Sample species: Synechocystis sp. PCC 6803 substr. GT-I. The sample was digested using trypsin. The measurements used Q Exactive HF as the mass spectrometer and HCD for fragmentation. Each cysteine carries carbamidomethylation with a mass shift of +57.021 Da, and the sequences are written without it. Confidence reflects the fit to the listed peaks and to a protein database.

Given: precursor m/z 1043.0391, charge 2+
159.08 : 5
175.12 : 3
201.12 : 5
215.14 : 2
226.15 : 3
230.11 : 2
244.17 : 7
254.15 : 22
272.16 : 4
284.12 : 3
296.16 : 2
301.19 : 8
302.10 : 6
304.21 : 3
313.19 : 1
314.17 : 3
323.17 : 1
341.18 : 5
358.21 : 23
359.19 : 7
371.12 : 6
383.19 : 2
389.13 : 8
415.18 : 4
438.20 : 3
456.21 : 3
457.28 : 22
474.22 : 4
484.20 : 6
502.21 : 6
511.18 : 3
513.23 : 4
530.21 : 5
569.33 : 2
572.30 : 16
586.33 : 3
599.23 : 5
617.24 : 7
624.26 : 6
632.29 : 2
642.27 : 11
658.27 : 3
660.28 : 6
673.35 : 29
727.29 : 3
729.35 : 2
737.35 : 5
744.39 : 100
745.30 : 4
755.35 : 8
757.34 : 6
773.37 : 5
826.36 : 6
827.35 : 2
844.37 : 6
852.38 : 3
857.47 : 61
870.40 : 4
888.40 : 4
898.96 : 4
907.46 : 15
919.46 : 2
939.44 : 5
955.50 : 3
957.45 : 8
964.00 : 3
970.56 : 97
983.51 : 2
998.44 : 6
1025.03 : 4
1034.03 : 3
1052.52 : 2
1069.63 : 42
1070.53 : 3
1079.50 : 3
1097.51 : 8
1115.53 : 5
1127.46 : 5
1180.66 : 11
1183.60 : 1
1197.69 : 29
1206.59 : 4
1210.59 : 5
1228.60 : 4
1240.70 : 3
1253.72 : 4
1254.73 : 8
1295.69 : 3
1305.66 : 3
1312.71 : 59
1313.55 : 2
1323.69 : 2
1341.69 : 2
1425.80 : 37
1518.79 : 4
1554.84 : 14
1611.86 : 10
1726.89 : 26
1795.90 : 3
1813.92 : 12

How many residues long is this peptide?
Length: 21 residues.

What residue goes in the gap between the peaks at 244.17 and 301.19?
They sit 57.02 apart, and that matches glycine (G) (residue mass 57.02).

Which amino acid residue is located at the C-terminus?
Residue: lysine (K).

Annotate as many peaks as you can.
- 244.17: y2+ +PK
- 301.19: y3+ +G
- 358.21: y4+ +G
- 457.28: y5+ +V
- 572.30: y6+ +D
- 673.35: y7+ +T
- 744.39: y8+ +A
- 857.47: y9+ +I
- 970.56: y10+ +L
- 1069.63: y11+ +V
- 1197.69: y12+ +Q
- 1312.71: y13+ +D
- 1425.80: y14+ +L
- 1554.84: y15+ +E
- 1611.86: y16+ +G
- 1726.89: y17+ +N[Deamidated]
- 1813.92: y18+ +S
- 907.46: y18++
- 964.00: y19++ +L
- 159.08: b2+ +GT
- 272.16: b3+ +L
- 359.19: b4+ +S
- 474.22: b5+ +N[Deamidated]
- 660.28: b7+ +GE
- 773.37: b8+ +L
- 888.40: b9+ +D
- 1115.53: b11+ +QV
- 1228.60: b12+ +L
- 1341.69: b13+ +I
- 226.15: y2-H2O+
- 1180.66: y12-NH3+
- 1295.69: y13-NH3+
- 1795.90: y18-H2O+
- 898.96: y18-NH3++
- 955.50: y19-NH3++
- 254.15: b3-H2O+
- 341.18: b4-H2O+
- 456.21: b5-H2O+
- 513.23: b6-H2O+
- 642.27: b7-H2O+
- 755.35: b8-H2O+
- 998.44: b10-H2O+
- 1097.51: b11-H2O+
- 1210.59: b12-H2O+
- 1323.69: b13-H2O+
- 632.29: a7+
- 1034.03: parent-H2O++
- 201.12: LS internal
- 215.14: TL internal
- 302.10: N[Deamidated]GE internal
- 389.13: SN[Deamidated]GE internal
- 415.18: N[Deamidated]GEL internal

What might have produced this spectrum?
GTLSN[Deamidated]GELDQVLIATDVGGPK - very strong, 99%

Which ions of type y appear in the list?
y2, y3, y4, y5, y6, y7, y8, y9, y10, y11, y12, y13, y14, y15, y16, y17, y18 and y19.

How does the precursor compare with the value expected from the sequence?
By calculation the m/z is 1043.0391, which means an error of 0.0 ppm.

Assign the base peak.
The annotation at m/z 744.39 is y8+, which stands for the last 8 residues (ATDVGGPK), charge 1+.